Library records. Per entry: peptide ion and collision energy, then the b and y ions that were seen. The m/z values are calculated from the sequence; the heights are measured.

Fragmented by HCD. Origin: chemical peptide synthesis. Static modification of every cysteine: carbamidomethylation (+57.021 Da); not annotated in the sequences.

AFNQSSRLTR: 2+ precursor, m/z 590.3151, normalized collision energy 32
175.119   1000 "y1";
219.113   411 "b2";
276.167   155 "y2";
316.696   34 "y5++";
333.156   142 "b3";
360.212   28 "y6++";
389.251   184 "y3";
424.241   72 "y7++";
452.735   19 "b8++";
461.214   66 "b4";
481.262   302 "y8++";
548.246   28 "b5";
554.797   216 "y9++";
632.384   32 "y5";
719.416   91 "y6";
791.379   125 "b7";
847.474   28 "y7";
904.464   71 "b8";
961.517   172 "y8";
1005.511   355 "b9"

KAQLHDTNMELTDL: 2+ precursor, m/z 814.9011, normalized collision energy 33
132.102   151 "y1";
200.139   49 "b2";
247.129   409 "y2";
328.198   94 "b3";
348.177   197 "y3";
397.711   43 "b7++";
441.282   99 "b4";
454.733   527 "b8++";
461.261   44 "y4";
520.253   560 "b9++";
578.341   304 "b5";
584.774   1000 "b10++";
641.316   264 "b11++";
691.840   47 "b12++";
693.368   236 "b6";
749.354   73 "b13++";
794.416   122 "b7";
908.458   208 "b8";
1039.499   184 "b9";
1168.542   361 "b10";
1281.626   91 "b11"

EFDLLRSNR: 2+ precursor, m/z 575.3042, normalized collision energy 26
175.119   146 "y1";
277.118   17 "b2";
376.194   74 "y3";
379.735   1000 "y6++";
392.145   54 "b3";
437.249   97 "y7++";
505.229   28 "b4";
510.783   580 "y8++";
774.414   23 "b6";
975.489   120 "b8"

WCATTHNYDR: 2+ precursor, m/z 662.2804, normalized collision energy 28
175.119   315 "y1";
290.146   28 "y2";
347.117   338 "b2";
403.183   14 "y6++";
418.154   111 "b3";
453.209   54 "y3";
453.707   24 "y7++";
489.225   154 "y8++";
519.202   25 "b4";
567.252   204 "y4";
569.241   586 "y9++";
704.311   257 "y5";
757.309   45 "b6";
805.359   299 "y6";
906.406   469 "y7";
977.444   1000 "y8";
1137.474   291 "y9";
1149.442   105 "b9"

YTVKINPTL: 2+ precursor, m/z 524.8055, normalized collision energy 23
132.102   408 "y1";
233.150   89 "y2";
265.118   678 "b2";
330.202   438 "y3";
360.208   47 "b6++";
364.187   20 "b3";
392.750   11 "y7++";
408.734   388 "b7++";
443.274   13 "y8++";
444.245   80 "y4";
459.258   1000 "b8++";
492.282   40 "b4";
557.329   23 "y5";
605.366   89 "b5";
685.424   180 "y6";
719.409   830 "b6";
784.493   669 "y7";
816.461   50 "b7";
885.540   193 "y8";
917.509   261 "b8"

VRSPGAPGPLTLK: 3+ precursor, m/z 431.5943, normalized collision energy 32
147.113   197 "y1";
172.108   43 "b3++";
220.634   5 "b4++";
249.145   34 "b5++";
256.177   81 "b2";
260.197   87 "y2";
284.664   58 "b6++";
286.194   141 "y5++";
333.190   13 "b7++";
343.209   90 "b3";
361.245   183 "y3";
361.701   7 "b8++";
363.231   803 "y7++";
440.262   4 "b4";
474.329   52 "y4";
497.283   921 "b5";
568.320   1000 "b6";
571.381   394 "y5";
597.354   41 "y12++";
628.403   623 "y6";
722.394   47 "b8";
725.456   409 "y7";
853.514   5 "y9"